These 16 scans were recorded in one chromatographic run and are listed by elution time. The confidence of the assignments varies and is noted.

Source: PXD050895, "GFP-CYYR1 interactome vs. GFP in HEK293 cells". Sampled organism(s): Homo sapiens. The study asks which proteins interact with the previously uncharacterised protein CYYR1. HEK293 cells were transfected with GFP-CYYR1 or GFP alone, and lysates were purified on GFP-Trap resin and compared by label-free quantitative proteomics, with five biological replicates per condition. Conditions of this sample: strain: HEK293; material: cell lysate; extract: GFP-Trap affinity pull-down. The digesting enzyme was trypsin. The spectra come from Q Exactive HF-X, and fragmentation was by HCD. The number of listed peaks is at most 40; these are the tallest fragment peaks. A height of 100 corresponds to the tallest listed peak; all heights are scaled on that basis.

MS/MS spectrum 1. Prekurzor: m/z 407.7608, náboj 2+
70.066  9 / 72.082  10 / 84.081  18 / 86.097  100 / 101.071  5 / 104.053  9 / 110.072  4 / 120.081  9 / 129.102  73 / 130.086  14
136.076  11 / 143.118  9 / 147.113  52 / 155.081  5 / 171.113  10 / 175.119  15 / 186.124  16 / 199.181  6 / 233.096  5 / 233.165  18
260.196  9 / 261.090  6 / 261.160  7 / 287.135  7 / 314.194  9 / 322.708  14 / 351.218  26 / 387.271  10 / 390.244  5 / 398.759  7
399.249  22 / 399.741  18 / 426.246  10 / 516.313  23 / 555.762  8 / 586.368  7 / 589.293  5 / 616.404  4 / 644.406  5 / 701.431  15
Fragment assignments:
* 72.082 = immonium V
* 84.081 = immonium K-17
* 86.097 = immonium L/I
* 143.118 = a2
* 171.113 = b2
* 175.119 = y1
* 186.124 = int. GK
* 314.194 = y5-17(2+)
* 322.708 = y5(2+)
* 351.218 = y6(2+)
* 387.271 = y3
* 398.759 = p-18(2+)
* 399.249 = p-17(2+)
* 516.313 = y4
* 644.406 = y5
* 701.431 = y6
Call: LGKEIVR
Estimated probability: 80%

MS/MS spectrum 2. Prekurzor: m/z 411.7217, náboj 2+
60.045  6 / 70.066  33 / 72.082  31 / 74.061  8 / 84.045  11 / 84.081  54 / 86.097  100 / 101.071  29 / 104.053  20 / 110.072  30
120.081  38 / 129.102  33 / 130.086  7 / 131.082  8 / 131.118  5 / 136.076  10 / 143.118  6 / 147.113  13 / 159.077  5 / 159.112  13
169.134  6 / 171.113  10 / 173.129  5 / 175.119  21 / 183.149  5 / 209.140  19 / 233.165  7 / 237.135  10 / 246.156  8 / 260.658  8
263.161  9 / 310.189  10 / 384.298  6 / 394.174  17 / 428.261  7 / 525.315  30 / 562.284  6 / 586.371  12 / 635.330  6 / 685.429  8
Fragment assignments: no assignments
Call: no reliable match

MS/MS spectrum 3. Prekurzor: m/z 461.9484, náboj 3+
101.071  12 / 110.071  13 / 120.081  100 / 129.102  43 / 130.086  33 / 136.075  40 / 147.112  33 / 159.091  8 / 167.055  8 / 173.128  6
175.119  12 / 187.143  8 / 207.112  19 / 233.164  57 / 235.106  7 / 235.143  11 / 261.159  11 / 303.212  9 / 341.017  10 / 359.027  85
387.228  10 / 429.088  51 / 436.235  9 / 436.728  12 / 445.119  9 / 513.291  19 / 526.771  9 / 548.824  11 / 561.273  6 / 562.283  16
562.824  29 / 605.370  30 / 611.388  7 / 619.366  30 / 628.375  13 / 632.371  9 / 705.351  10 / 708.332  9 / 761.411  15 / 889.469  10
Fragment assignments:
* 129.102 = y1-18
* 130.086 = y1-17
* 147.112 = y1
* 233.164 = b4-17(2+)
* 387.228 = y6(2+)
* 513.291 = b8(2+)
* 562.824 = b9(2+)
* 611.388 = b5
* 619.366 = b10(2+)
Call: VLRLEEREVLK
Estimated probability: 85%
Formula: C61H110N18O18; Monoisotopic mass: 1382.8245 Da; Precursor mass error: -0.9 ppm; Explained intensity: 31%; Order taken from the database: V1-E5, E6-E8

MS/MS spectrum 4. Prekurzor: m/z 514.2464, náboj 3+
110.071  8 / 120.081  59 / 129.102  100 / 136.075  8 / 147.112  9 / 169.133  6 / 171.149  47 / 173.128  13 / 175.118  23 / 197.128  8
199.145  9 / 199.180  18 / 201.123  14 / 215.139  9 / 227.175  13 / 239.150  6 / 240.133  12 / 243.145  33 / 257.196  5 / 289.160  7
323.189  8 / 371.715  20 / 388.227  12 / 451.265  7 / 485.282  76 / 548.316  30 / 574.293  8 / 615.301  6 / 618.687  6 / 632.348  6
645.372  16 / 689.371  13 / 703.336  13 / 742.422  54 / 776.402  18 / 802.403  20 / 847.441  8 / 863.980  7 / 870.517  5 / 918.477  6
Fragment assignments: no assignments
Call: not identified
Several fragments fit a peptide of similar m/z: VVKELEDLQKKPPPYLR [z=4] - y1 175.118, b2 199.145, y3 451.265, y4 548.316, y5 645.372, y6 742.422, y7 870.517

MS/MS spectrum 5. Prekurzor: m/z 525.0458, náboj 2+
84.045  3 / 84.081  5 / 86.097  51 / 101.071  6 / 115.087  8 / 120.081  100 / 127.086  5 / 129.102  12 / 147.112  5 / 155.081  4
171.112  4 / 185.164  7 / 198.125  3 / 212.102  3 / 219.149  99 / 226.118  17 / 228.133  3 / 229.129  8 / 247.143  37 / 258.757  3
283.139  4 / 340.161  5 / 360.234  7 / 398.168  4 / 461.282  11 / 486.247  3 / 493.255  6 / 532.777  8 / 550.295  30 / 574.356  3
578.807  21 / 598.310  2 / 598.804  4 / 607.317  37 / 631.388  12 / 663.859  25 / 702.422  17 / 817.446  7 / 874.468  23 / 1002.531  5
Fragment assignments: no assignments
Call: not identified

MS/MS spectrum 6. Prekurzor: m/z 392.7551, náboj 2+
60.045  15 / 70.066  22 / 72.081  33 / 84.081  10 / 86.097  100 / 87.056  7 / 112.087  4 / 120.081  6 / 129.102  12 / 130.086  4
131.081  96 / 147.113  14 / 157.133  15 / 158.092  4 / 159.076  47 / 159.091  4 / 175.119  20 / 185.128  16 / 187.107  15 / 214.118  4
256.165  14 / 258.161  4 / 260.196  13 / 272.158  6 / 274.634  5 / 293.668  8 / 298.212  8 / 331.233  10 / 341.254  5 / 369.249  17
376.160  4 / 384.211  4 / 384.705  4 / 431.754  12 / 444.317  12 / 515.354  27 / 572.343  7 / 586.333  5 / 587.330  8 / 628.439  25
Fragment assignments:
* 86.097 = immonium L/I
* 112.087 = immonium R-17
* 157.133 = a2
* 158.092 = y1-17
* 175.119 = y1
* 185.128 = b2
* 256.165 = b3
* 298.212 = int. AIL
* 341.254 = a4
* 369.249 = b4
Call: LAAILGAR
Estimated probability: 20%
Not ruled out: LALAQLR (confidence 5%)
Another sequence also explains some of the peaks.

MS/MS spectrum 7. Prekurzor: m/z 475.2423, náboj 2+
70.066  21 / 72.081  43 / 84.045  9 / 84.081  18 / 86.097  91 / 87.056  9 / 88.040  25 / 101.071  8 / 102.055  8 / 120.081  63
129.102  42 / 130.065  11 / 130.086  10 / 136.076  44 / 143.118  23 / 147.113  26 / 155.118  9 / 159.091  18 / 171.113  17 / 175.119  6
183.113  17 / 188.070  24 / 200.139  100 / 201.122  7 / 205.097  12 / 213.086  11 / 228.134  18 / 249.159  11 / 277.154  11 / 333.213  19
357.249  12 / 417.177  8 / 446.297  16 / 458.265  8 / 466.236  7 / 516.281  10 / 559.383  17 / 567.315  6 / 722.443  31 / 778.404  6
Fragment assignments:
* 72.081 = immonium V
* 84.045 = immonium E-18
* 84.081 = immonium K-17
* 102.055 = immonium E
* 129.102 = y1-18
* 130.086 = y1-17
* 147.113 = y1
* 466.236 = p-18(2+)
Call: KGACAVEGSK
Estimated probability: 55%
Likely co-fragmented peptide: NLYIISVK [z=2] - b2 228.134, y3 333.213, y4 446.297, y5 559.383, y6 722.443

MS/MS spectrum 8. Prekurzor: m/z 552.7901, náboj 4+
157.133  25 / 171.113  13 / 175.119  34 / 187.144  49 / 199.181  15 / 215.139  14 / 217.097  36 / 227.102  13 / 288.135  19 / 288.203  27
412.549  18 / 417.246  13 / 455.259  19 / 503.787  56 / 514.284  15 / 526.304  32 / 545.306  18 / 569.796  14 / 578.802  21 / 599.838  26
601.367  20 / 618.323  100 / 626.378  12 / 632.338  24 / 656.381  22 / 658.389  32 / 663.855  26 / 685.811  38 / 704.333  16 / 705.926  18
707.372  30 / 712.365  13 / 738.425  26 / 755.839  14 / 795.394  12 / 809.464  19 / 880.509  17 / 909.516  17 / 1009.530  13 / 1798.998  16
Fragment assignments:
* 187.144 = y3(2+)
* 514.284 = y8(2+)
* 569.796 = y9-18(2+)
* 578.802 = y9(2+)
* 632.338 = b6
* 663.855 = y11(2+)
* 707.372 = y12(2+)
* 795.394 = b7
Call: KLFGEGYSGLEYDYRGLIK
Estimated probability: 90%
Formula: C103H154N24O30; Monoisotopic mass: 2207.1263 Da; Precursor mass error: +2.3 ppm; Explained intensity: 20%; Order taken from the database: K1-G6, G9-L10, Y12-G16, L17-K19

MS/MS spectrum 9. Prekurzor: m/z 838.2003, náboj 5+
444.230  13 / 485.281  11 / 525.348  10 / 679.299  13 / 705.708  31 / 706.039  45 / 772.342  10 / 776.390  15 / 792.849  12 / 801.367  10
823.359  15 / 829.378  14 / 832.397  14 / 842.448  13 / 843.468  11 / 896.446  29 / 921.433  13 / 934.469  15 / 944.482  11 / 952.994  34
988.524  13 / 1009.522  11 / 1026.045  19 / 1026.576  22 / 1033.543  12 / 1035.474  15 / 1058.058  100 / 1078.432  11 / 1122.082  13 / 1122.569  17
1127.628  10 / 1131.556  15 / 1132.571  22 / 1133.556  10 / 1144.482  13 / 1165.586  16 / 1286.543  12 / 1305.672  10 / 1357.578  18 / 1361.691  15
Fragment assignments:
* 525.348 = y4
* 679.299 = b12(2+)
* 705.708 = y18(3+)
* 706.039 = y18(3+)+i
* 772.342 = b13(2+)
* 896.446 = y15(2+)
* 934.469 = y7
* 944.482 = y16-17(2+)
* 952.994 = y16(2+)
* 1009.522 = y17(2+)
* 1033.543 = y8
* 1058.058 = y18(2+)
* 1122.082 = y20(2+)
* 1165.586 = y21(2+)
* 1286.543 = b11
* 1357.578 = b12
* 1361.691 = y11
Call: VNPSQTHNNMYAWGQESGAPILTDDVSLQVFM(ox)DHLKK
Estimated probability: 90%
Formula: C183H280N50O59S2; Monoisotopic mass: 4185.9888 Da; Precursor mass error: -5.7 ppm; Explained intensity: 55%; Order taken from the database: V1-Y11, G14-E16, G18-A19, T23-V26, S27-Q29, F31-D33, H34-K37

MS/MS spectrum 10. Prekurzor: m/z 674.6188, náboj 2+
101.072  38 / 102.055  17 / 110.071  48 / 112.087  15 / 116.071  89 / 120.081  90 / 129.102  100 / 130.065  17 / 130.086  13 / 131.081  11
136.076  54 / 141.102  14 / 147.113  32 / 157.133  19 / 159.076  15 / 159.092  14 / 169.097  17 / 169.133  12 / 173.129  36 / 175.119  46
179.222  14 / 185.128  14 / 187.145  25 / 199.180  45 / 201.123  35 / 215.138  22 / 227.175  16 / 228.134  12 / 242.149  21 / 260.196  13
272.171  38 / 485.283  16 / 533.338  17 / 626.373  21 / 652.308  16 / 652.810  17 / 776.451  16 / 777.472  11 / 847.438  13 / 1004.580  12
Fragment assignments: no assignments
Call: no reliable match

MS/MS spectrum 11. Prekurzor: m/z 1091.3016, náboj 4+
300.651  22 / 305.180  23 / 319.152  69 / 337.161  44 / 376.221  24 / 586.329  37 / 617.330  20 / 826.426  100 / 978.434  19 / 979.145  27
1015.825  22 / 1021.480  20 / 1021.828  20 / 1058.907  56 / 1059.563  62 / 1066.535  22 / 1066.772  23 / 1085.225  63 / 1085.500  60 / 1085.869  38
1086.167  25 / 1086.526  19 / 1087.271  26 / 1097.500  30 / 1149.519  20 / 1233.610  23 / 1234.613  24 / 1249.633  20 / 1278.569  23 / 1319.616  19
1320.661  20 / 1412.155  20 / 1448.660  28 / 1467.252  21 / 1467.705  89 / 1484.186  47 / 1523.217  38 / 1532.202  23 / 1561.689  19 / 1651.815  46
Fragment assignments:
* 586.329 = y5
* 826.426 = y15(2+)
* 1149.519 = b19-17(2+)
* 1249.633 = y23(2+)
* 1651.815 = y15
Call: QHEDFVWLHDTLIETTDYAGLIIPPAPTKPDFDGPREK
Estimated probability: 60%

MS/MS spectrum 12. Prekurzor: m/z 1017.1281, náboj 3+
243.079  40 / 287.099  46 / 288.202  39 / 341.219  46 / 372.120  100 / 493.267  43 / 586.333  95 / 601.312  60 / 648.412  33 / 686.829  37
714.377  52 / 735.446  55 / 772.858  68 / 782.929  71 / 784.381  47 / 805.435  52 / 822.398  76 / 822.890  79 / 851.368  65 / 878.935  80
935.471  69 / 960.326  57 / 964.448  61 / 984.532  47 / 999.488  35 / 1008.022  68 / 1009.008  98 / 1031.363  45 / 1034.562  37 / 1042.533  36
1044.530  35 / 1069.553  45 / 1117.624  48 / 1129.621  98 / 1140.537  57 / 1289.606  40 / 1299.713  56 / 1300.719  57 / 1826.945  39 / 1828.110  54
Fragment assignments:
* 243.079 = b2
* 372.120 = b3
* 601.312 = y5
* 686.829 = y12(2+)
* 772.858 = y14(2+)
* 822.398 = y15(2+)
* 878.935 = y16(2+)
* 935.471 = y17(2+)
* 1009.008 = y18(2+)
* 1044.530 = y19(2+)
Call: (pyro)-QMEVCEVCGAFLIVGDAQSRVDDHLM(ox)GK
Estimated probability: 90%
Formula: C128H205N35O43S4; Monoisotopic mass: 3048.3813 Da; Precursor mass error: -6.2 ppm; Explained intensity: 29%; Order taken from the database: Q1-M2, V4-G9, G15-D16, A17-D23, H24-K28

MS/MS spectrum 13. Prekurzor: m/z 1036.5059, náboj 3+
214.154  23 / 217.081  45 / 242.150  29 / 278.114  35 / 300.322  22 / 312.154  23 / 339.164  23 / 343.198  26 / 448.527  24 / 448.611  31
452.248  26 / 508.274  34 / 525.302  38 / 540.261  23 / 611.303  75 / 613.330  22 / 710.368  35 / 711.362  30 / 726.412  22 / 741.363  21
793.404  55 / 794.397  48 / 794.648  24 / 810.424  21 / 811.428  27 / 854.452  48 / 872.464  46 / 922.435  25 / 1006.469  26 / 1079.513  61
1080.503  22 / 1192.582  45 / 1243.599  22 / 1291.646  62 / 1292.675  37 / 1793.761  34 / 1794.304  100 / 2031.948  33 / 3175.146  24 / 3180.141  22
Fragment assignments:
* 278.114 = b2
* 540.261 = b9(2+)
* 872.464 = b15(2+)
* 1079.513 = b9
* 1192.582 = b10
* 1291.646 = b11
Call: YNLMSKDNLIVPILEEEVQNSVSGESEA
Estimated probability: 60%

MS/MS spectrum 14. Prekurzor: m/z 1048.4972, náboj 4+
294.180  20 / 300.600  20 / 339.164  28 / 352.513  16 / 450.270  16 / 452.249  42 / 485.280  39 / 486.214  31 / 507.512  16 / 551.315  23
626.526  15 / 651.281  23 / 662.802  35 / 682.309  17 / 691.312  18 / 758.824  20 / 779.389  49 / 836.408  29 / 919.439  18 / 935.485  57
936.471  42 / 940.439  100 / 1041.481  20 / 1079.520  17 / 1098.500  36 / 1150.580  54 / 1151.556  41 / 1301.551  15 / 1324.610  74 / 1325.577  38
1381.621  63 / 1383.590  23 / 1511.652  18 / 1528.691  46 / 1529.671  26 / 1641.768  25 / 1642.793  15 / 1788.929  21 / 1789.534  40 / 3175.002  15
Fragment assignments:
* 294.180 = y2
* 450.270 = int. PPVGV
* 452.249 = y4
* 486.214 = b4
* 662.802 = y12(2+)
* 682.309 = y13-18(2+)
* 691.312 = y13(2+)
* 779.389 = b7
* 836.408 = b8
* 935.485 = b9
* 940.439 = y8
* 1041.481 = y9
* 1079.520 = b11
* 1098.500 = y10
* 1150.580 = b12
* 1324.610 = y12
* 1381.621 = y13
* 1511.652 = y14-17
* 1528.691 = y14
* 1641.768 = y15
Call: LQEDPPVGVSGAPSENNIM(ox)QWNAVIFGPEGTPFEDGTFK
Estimated probability: 90%
Formula: C187H276N46O62S; Monoisotopic mass: 4189.9579 Da; Precursor mass error: +0.4 ppm; Explained intensity: 61%; Order taken from the database: L1-D4, P5-V7, S10-G11, P13-V24, P28-E29, P32-D35, G36-T37, F38-K39

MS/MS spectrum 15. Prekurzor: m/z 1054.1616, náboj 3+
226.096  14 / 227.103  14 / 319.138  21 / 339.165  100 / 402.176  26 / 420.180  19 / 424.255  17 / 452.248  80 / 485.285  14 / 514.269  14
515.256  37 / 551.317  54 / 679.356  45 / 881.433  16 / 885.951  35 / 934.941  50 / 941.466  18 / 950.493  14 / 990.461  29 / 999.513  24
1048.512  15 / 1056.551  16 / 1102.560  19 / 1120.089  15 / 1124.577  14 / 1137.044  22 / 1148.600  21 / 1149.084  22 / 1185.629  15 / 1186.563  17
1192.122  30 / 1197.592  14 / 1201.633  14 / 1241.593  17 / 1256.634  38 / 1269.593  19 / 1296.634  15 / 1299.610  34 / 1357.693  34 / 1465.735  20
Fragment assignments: no assignments
Call: unassigned

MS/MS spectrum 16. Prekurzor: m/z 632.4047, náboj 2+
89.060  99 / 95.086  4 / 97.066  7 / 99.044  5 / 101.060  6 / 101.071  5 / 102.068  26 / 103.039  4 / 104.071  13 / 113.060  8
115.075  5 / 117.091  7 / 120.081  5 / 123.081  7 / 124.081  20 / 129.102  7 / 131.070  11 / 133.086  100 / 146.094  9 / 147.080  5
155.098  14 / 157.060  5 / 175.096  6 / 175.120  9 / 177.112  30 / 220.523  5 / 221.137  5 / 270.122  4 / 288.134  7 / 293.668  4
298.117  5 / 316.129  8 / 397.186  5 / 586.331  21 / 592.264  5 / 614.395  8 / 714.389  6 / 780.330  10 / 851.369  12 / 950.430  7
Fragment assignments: no assignments
Call: unknown